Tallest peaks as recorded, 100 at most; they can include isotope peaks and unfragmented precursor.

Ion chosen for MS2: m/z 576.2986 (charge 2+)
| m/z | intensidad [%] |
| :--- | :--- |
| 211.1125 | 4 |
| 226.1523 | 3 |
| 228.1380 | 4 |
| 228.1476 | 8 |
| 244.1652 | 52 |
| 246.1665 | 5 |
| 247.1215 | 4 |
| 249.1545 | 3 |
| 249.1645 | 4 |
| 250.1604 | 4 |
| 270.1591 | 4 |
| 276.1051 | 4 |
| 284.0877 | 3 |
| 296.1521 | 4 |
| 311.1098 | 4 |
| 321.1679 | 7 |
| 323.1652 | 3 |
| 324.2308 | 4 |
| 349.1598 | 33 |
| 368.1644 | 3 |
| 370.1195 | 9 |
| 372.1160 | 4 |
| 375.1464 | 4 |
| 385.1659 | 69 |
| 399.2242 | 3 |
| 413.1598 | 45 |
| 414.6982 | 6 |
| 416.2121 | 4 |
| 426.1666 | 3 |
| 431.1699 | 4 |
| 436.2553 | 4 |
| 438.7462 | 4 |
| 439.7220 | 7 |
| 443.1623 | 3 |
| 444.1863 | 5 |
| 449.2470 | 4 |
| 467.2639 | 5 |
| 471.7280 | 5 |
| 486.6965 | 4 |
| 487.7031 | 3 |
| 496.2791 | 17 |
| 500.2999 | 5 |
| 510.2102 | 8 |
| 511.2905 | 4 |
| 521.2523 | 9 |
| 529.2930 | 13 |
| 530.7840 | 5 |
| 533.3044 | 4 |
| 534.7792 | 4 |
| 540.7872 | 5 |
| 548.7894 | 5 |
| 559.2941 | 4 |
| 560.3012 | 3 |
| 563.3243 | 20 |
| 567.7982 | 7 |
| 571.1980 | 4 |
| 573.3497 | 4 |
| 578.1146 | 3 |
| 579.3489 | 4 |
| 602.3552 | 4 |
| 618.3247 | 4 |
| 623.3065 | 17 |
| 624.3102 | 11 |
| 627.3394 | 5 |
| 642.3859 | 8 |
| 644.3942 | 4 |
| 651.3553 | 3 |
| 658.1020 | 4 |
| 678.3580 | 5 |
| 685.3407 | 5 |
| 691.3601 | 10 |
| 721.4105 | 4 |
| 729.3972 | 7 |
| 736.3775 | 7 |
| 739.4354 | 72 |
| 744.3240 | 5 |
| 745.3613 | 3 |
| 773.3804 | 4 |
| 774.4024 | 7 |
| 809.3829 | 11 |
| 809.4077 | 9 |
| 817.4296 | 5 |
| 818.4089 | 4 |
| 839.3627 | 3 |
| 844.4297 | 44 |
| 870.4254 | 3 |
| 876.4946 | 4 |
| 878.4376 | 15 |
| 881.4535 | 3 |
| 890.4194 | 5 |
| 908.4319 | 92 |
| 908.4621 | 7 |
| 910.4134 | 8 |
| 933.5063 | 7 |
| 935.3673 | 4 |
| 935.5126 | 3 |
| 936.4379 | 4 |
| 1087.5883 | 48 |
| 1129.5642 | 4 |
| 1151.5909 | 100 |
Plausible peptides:
- AM(ox)GHPILGDPK | very high
PTMs: oxidation on M2; Formula: C50H82N14O15S; Precursor mass error: +1.9 ppm; Bonds covered: 8 of 10; Neutral mass: 1150.583 Da
Interpreted peaks: 244.17 y2, 276.11 b3, 324.23 internal-PIL, 349.16 b4-CH4SO, 385.17 a4, 399.22 internal-ILGD, 413.16 b4, 416.21 y4, 438.75 y8²⁺, 467.26 y9²⁺, 496.28 internal-PILGD, 510.21 b5, 511.29 y5-H2O, 529.29 y5, 540.79 y10²⁺, 623.31 b6, 624.31 b6 iso1, 642.39 y6, 721.41 y7-H2O, 736.38 b7, 739.44 y7, 844.43 b9-CH4SO, 876.49 y8, 890.42 b9-H2O, 908.43 b9, 933.51 y9, 1151.59 precursor

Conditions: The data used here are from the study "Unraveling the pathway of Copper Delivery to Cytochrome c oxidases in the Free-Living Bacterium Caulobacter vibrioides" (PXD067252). The sample was prepared from Caulobacter vibrioides NA1000. Conditions of this sample: strain: NA1000; material: whole cells. The sample was digested using trypsin. Instrument of acquisition: timsTOF Pro.